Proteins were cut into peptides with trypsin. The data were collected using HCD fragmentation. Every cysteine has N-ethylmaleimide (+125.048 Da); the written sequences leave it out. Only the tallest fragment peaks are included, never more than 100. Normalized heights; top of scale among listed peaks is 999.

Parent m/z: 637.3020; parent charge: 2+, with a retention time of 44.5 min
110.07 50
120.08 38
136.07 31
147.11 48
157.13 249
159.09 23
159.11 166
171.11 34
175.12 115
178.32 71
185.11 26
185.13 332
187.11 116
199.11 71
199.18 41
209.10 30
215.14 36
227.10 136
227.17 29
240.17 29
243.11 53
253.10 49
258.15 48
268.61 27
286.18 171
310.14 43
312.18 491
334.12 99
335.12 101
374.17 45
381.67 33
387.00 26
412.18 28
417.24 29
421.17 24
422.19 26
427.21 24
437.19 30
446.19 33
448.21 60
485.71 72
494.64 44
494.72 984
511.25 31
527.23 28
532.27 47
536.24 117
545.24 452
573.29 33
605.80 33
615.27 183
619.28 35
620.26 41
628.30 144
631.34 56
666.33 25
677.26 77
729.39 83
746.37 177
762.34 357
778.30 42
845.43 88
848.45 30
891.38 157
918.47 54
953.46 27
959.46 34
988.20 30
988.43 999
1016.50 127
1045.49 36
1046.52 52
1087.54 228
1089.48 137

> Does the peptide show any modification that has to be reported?
Nope.

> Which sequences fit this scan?
  ALTPEFGMDHR (99%)

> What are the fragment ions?
110.07 imm. H, 120.08 imm. F, 157.13 a2, 171.11 int(TP-CO), 175.12 y1, 185.13 b2, 199.11 int(TP), 215.14 int(LT), 227.10 int(PE), 286.18 b3, 312.18 y2, 374.17 int(PEF), 381.67 y6²⁺, 437.19 y7-H2O²⁺, 446.19 y7²⁺, 485.71 y8-H2O²⁺, 494.72 y8²⁺, 536.24 y9-H2O²⁺, 545.24 y9²⁺, 615.27 y5, 628.30 parent-H2O²⁺, 677.26 int(PEFGMD), 762.34 y6, 891.38 y7, 988.43 y8, 1089.48 y9